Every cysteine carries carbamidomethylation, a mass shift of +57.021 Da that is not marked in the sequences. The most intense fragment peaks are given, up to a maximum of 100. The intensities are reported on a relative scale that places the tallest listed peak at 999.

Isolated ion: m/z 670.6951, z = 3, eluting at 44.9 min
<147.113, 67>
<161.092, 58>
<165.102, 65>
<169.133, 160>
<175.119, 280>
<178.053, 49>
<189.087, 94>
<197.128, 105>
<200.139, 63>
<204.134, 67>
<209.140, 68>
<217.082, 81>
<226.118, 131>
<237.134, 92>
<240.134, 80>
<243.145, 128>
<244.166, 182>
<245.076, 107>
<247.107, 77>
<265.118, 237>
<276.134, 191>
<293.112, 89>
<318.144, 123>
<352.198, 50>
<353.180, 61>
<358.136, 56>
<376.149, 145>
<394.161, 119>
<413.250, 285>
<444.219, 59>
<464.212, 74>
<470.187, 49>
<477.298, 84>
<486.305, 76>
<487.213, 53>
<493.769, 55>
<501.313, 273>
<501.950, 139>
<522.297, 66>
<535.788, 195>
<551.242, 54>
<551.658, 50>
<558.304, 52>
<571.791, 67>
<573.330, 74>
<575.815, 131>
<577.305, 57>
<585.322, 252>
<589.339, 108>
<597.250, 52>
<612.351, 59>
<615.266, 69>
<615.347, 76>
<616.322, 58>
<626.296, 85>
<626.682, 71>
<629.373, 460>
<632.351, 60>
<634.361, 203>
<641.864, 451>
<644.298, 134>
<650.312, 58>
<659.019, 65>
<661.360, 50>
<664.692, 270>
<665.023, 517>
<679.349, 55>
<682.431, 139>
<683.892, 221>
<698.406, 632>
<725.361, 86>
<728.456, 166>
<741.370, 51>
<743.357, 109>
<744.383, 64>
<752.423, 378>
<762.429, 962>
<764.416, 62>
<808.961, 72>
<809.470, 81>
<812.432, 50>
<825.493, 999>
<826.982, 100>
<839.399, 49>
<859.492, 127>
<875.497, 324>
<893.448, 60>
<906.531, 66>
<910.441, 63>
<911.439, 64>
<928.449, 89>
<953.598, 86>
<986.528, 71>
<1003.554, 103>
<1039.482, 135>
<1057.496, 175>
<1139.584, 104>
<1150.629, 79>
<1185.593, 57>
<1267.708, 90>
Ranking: {"DENKQLLVGAAIGTRPGDR": "confident, 99%"}
Modifications: none
Theoretical neutral mass: 2009.0654 Da
Explained intensity: 30%
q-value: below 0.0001
Protein: Inosine-5'-monophosphate dehydrogenase (A0A7M7T9R4)
Organism: Nasonia vitripennis
Order not shown by the fragments: N3-K4, G9-R15, P16-D18
Ion assignments: y1 (175.119); a2 (217.082); b2 (245.076); y4 (444.219); b4-NH3 (470.187); b4 (487.213); y11^2+ (535.788); y12^2+ (585.322); y17^3+ (589.339); b5 (615.266); y18^3+ (632.351); y13^2+ (641.864); precursor-H2O^3+ (664.692); precursor-NH3^3+ (665.023); y14^2+ (698.406); y7-NH3 (741.370); y15^2+ (762.429)

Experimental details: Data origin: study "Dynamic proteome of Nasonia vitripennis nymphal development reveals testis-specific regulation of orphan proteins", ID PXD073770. Species: Nasonia vitripennis. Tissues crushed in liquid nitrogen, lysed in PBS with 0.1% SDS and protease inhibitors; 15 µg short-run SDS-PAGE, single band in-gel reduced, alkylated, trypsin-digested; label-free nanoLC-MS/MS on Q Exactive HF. Digested with trypsin. Which instrument? Q Exactive HF.